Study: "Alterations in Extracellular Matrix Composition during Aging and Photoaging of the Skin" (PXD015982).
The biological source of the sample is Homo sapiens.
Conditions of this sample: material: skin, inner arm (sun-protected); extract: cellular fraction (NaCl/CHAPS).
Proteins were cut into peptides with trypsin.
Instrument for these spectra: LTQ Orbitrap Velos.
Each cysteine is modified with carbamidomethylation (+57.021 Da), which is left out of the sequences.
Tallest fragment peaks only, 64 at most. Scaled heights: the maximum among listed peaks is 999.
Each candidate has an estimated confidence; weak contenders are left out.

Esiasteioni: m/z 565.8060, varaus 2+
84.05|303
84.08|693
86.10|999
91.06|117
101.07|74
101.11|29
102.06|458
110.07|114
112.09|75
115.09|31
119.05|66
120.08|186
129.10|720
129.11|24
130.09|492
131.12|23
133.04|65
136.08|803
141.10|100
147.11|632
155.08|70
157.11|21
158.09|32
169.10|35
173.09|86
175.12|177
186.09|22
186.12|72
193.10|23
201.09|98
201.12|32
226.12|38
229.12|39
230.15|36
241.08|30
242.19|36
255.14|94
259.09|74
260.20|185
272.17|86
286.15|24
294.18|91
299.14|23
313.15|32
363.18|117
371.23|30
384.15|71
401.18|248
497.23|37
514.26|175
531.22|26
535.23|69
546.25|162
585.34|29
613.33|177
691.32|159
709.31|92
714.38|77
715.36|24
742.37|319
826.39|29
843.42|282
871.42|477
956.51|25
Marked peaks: imm(L/I) at 86.10, y1-H2O+ at 129.10, imm(K-NH3) at 84.08, y1+ at 147.11, y1-NH3+ at 130.09, b7+ at 871.42, imm(E) at 102.06, b6+ at 742.37, imm(E-H2O) at 84.05, a7+ at 843.42, b3+ at 401.18, y2+ at 260.20, b5+ at 613.33, b4+ at 514.26, b6-NH3++ at 363.18, a6+ at 714.38, imm(R-NH3) at 112.09, b3-NH3+ at 384.15, b4-NH3+ at 497.23, y2-H2O+ at 242.19, y3-H2O+ at 371.23, a5+ at 585.34, imm(K) at 101.11, a1+ at 129.11, b2+ at 286.15
Likeliest peptide: REDLVEEIK [99%]
Modifications: none
Molecular formula: C48H83N13O18
Intensity explained: 67%
Source protein: Histidine--tRNA ligase, cytoplasmic (HARS1, P12081)
Taxon: Homo sapiens
Neutral mass: 1129.597 Da
Order taken from the database: R1-E2